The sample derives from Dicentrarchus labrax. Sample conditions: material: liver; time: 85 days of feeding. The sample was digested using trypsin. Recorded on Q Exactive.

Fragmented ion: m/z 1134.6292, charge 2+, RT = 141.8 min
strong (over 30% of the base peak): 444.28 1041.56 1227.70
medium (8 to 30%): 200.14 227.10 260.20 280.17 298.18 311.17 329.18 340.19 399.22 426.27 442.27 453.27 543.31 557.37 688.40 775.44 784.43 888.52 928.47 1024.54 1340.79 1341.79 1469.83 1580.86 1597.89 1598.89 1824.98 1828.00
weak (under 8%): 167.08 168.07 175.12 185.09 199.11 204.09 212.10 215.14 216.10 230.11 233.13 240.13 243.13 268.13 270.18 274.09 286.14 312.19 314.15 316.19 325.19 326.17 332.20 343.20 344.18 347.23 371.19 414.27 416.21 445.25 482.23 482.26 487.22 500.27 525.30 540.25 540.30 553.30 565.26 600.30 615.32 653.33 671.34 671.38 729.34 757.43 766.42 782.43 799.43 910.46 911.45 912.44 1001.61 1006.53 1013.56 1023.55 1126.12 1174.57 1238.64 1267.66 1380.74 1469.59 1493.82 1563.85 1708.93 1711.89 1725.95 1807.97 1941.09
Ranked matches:
1) AKELTQQELPEILSMLPSLK 0.99
Modified residues: none
Bond coverage: 16 of 19
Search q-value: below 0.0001
Neutral mass: 2267.244 Da
Annotation: 167.08 -> internal PS-H2O, 185.09 -> internal PS, 199.11 -> internal PE-CO, 200.14 -> b2, 212.10 -> internal TQ-H2O, 215.14 -> internal LT, 227.10 -> internal PE, 230.11 -> internal TQ, 243.13 -> internal EL, 260.20 -> y2, 280.17 -> internal LPS-H2O, 298.18 -> internal LPS, 311.17 -> b3-H2O, 325.19 -> internal LTQ-H2O, 326.17 -> internal ELT-H2O, 329.18 -> b3, 340.19 -> internal ELP, 343.20 -> internal LTQ, 344.18 -> internal ELT, 347.23 -> y3, 371.19 -> internal QEL, 414.27 -> a4, 426.27 -> y4-H2O, 442.27 -> b4, 444.28 -> y4, 445.25 -> internal ILSM, 453.27 -> internal LPEI, 487.22 -> internal TQQE, 525.30 -> b5-H2O, 540.30 -> internal PEILS, 543.31 -> b5, 557.37 -> y5, 671.34 -> internal PEILSM, 688.40 -> y6, 757.43 -> y7-H2O, 775.44 -> y7, 799.43 -> b7, 888.52 -> y8, 910.46 -> b8-H2O, 911.45 -> b8-NH3, 928.47 -> b8, 1001.61 -> y9, 1013.56 -> a9, 1023.55 -> b9-H2O, 1024.54 -> b9-NH3, 1041.56 -> b9, 1126.12 -> parent-NH3²⁺, 1227.70 -> y11, 1267.66 -> b11, 1340.79 -> y12, 1341.79 -> y12 M+1, 1380.74 -> b12, 1469.83 -> y13, 1493.82 -> b13, 1580.86 -> b14, 1597.89 -> y14, 1598.89 -> y14 M+1, 1708.93 -> y15-NH3, 1711.89 -> b15, 1725.95 -> y15, 1807.97 -> b16-NH3, 1824.98 -> b16